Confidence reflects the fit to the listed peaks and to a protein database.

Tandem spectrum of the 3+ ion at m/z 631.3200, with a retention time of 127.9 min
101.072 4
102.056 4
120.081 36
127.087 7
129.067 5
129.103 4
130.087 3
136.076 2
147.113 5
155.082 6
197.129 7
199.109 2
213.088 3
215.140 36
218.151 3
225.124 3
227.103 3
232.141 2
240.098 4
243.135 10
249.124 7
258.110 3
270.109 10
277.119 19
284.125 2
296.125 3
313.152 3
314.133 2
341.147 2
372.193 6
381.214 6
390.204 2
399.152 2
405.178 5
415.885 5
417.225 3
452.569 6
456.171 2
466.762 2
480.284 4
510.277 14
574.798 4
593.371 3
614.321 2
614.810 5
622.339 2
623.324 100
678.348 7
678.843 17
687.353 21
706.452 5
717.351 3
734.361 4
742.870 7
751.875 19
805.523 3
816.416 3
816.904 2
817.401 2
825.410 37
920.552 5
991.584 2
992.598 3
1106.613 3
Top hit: EIFEQPESVVNTMRGR
Confidence: near certain
PTMs: none | Formula: C80H130N24O27S | Monoisotopic mass: 1890.9258 Da | Mass error: +6.5 ppm | Species: Homo sapiens | Neutral mass: 1890.938 Da | Order taken from the database: E1-I2, V10-R14, G15-R16
Assignments: 101.07 imm. Q | 102.06 a1 | 120.08 imm. F | 199.11 PE-CO internal | 215.14 a2 | 225.12 b2-H2O | 227.10 PE internal | 232.14 y2 | 240.10 EQ-H2O internal | 243.14 b2 | 249.12 FE-CO internal | 258.11 EQ internal | 277.12 FE internal | 372.19 b3-H2O | 390.20 b3 | 405.18 FEQ internal | 417.23 y7^2 | 466.76 y8^2 | 510.28 y9^2 | 574.80 y10^2 | 614.32 y11-H2O^2 | 614.81 y11-NH3^2 | 623.32 y11^2 | 678.35 y12-H2O^2 | 678.84 y12-NH3^2 | 687.35 y12^2 | 717.35 y6-NH3 | 742.87 y13-H2O^2 | 751.88 y13^2 | 816.42 y7-NH3 | 816.90 y14-NH3^2 | 817.40 y14-NH3^2+i | 825.41 y14^2
Further peaks fit a co-eluting peptide: GPDADVLIVYAK (2+, m/z 630.85): 147.11 y1 | 155.08 b2 | 218.15 y2 | 270.11 b3 | 341.15 b4 | 381.21 y3 | 456.17 b5 | 480.28 y4 | 593.37 y5 | 706.45 y6 | 805.52 y7 | 920.55 y8 | 991.58 y9 | 1106.61 y10

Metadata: Derived from Homo sapiens. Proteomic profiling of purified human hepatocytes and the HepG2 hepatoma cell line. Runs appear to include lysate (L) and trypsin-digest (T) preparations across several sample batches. Peptides were generated by digestion with trypsin. Which fragmentation method? HCD.